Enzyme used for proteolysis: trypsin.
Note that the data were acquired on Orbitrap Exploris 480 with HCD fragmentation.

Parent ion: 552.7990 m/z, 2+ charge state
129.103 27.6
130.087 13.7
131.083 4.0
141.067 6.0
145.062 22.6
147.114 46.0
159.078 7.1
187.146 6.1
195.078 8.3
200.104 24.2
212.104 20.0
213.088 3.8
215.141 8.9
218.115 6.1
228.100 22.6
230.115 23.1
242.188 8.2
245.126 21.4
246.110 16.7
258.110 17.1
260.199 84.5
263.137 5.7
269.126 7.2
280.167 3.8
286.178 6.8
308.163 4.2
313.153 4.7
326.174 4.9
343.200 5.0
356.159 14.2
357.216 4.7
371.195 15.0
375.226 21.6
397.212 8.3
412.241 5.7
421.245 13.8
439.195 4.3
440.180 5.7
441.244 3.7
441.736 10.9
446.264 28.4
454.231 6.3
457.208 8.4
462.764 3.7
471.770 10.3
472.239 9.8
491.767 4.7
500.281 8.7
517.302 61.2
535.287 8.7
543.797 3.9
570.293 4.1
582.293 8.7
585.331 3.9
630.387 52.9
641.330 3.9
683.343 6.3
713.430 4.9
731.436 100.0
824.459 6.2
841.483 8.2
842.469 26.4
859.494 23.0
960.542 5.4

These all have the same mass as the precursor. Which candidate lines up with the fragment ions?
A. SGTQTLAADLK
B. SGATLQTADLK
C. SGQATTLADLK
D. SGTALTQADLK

Choose A, SGTQTLAADLK. Matched b and y ions: 11 for A, 6 for B, 6 for C and 8 for D.

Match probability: 0.99
Identified fragments: 129.10 (y1-H2O+); 130.09 (y1-NH3+); 131.08 (int GT-CO); 141.07 (int GT-H2O); 145.06 (b2+); 147.11 (y1+); 159.08 (int GT); 187.15 (int TL-CO); 212.10 (int TQ-H2O); 215.14 (int TL); 218.12 (a3+); 228.10 (b3-H2O+); 230.12 (int TQ); 242.19 (y2-H2O+); 246.11 (b3+); 258.11 (int AAD); 260.20 (y2+); 286.18 (int TLA); 343.20 (int QTL); 356.16 (b4-H2O+); 357.22 (y3-H2O+); 371.20 (int LAAD); 375.23 (y3+); 421.25 (y8-H2O++); 446.26 (y4+); 457.21 (b5-H2O+); 471.77 (y9-H2O++); 517.30 (y5+); 543.80 (precursor-H2O++); 570.29 (b6-H2O+); 630.39 (y6+); 641.33 (b7-H2O+); 713.43 (y7-H2O+); 731.44 (y7+); 841.48 (y8-H2O+); 842.47 (y8-NH3+); 859.49 (y8+); 960.54 (y9+)